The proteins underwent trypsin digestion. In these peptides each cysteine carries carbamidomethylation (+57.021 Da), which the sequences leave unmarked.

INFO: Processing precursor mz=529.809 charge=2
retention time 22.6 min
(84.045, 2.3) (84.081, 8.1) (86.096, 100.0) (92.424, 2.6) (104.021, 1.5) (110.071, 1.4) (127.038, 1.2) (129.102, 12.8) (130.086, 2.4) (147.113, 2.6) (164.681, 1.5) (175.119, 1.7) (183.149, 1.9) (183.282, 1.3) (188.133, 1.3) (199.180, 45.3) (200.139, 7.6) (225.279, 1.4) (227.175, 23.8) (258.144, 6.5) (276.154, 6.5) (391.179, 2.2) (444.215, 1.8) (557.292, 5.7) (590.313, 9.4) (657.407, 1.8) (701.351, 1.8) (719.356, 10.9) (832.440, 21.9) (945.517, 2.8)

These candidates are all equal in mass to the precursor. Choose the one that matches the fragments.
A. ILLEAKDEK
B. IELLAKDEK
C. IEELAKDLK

A fits best. Matched fragment ions of the b and y series: 8 for A, 5 for B and 2 for C.

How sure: near certain
Interpreted peaks:
- 147.113: y1
- 276.154: y2
- 391.179: y3
- 590.313: y5
- 719.356: y6
- 832.440: y7
- 945.517: y8
- 227.175: b2
- 129.102: y1-H2O
- 130.086: y1-NH3
- 258.144: y2-H2O
- 701.351: y6-H2O
- 199.180: a2
- 200.139: int(AK)
- 84.045: imm E-H2O
- 84.081: imm K-NH3
- 86.096: imm L/I